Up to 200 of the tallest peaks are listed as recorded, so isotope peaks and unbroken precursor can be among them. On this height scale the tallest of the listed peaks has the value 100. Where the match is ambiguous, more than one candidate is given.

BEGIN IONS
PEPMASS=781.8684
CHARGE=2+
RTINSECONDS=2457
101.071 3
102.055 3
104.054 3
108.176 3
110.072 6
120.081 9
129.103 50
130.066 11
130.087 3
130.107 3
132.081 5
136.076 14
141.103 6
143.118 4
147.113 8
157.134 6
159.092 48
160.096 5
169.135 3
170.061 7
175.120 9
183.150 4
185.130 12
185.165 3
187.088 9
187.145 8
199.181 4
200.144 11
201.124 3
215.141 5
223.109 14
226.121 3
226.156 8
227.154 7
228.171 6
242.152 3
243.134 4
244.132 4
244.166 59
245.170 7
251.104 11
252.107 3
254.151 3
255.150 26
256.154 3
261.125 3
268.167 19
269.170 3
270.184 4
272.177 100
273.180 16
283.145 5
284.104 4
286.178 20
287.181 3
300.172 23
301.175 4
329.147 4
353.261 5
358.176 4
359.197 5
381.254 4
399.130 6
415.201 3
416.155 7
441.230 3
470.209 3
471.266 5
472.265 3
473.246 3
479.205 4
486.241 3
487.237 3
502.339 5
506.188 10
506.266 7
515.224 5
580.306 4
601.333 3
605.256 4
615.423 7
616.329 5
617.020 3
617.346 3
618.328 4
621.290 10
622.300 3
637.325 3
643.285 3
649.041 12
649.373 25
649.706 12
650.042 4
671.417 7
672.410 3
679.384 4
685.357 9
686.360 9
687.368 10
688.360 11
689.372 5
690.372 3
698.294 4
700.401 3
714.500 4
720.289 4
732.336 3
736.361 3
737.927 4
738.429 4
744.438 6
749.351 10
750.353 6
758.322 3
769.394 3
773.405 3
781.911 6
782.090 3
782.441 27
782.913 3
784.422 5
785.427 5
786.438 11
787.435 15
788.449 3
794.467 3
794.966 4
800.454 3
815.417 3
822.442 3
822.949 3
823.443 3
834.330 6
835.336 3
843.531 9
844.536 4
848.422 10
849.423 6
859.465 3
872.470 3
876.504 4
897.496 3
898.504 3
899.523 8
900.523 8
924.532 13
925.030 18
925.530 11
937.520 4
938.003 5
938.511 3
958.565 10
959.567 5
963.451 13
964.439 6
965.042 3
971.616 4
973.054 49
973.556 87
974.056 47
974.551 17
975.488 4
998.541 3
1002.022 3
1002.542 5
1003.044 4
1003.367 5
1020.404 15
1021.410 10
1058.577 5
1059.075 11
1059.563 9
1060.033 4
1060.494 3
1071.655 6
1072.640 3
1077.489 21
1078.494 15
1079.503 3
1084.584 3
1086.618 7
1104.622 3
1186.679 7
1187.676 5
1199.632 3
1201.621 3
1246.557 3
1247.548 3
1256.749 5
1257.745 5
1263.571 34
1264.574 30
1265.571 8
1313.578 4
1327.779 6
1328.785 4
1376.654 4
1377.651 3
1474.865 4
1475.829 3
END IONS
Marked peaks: 147.113 y_1+ | 244.166 y_2+ | 359.197 y_3+ | 506.266 y_4+ | 621.290 y_5+ | 749.351 y_6+ | 848.422 y_7+ | 963.451 y_8+ | 1077.489 y_9+ | 1263.571 y_10+ | 1376.654 y_11+ | 300.172 b_2+ | 129.103 y_1-H2O+ | 130.087 y_1-NH3+ | 226.156 y_2-H2O+ | 1246.557 y_10-NH3+ | 698.294 b_5-NH3+ | 272.177 a_2+ | 329.147 int(NDV) | 506.188 int(QDFD) | 101.071 Q immonium | 120.081 F immonium | 159.092 W immonium | 130.107 y_1-H2O+ 13C | 160.096 W immonium 13C | 245.170 y_2+ 13C | 273.180 a_2+ 13C | 301.175 b_2+ 13C | 750.353 y_6+ 13C | 849.423 y_7+ 13C | 1078.494 y_9+ 13C | 1079.503 y_9+ 13C2 | 1264.574 y_10+ 13C | 1265.571 y_10+ 13C2 | 1377.651 y_11+ 13C
Best match: WIWNDVQDFDPK, secure
PTMs: none
Theoretical neutral mass: 1561.7201 Da
Precursor error: +1.3 ppm
Bond coverage: 11 of 11
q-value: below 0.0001
Protein match: Uncharacterized protein (DVU_2652, Q728F1)
Residues: 111-122
Species: Nitratidesulfovibrio vulgaris
Measured neutral mass: 1561.722 Da
Order taken from the database: none

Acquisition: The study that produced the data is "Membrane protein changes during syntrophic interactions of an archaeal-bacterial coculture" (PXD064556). Species in the dataset: Nitratidesulfovibrio vulgaris str. Hildenborough and Methanococcus maripaludis S2. Recorded for this sample: material: whole cells; medium: CCMA medium, anaerobic, 37 °C; time: stationary phase. The peptides come from proteins digested with trypsin. Instrument: Orbitrap Exploris 480 (fragmentation by HCD).